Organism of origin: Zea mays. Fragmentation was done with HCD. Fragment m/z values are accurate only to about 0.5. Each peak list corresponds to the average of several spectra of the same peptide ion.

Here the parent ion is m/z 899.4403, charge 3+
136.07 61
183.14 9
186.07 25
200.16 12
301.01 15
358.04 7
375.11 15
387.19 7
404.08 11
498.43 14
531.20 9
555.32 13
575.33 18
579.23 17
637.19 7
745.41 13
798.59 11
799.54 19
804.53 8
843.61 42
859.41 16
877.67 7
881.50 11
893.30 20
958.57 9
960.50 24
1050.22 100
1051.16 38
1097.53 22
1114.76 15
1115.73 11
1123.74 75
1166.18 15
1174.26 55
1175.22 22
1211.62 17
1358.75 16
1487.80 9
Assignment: GAGYTFGQDIAQQ[Deamidated]FNHTNGLSLISR, toss-up / GAGYTFGQ[Deamidated]DIAQQFNHTNGLSLISR, toss-up / GAGYTFGQDIAQ[Deamidated]QFNHTNGLSLISR, long shot
The doubt is over which residue is modified.
Peak annotations (first sequence):
1050.22 → y19^2+
1123.74 → y20^2+
136.07 → immonium Y
1174.26 → y21^2+
843.61 → y15^2+
186.07 → b3
960.50 → y9
1097.53 → y10
893.30 → parent-H2O^3+
799.54 → y14-H2O^2+
575.33 → y5
1211.62 → y11
579.23 → b6-H2O
1358.75 → y12
859.41 → y8
375.11 → y3
745.41 → y7
1487.80 → y13
358.04 → y3-NH3
637.19 → b7-NH3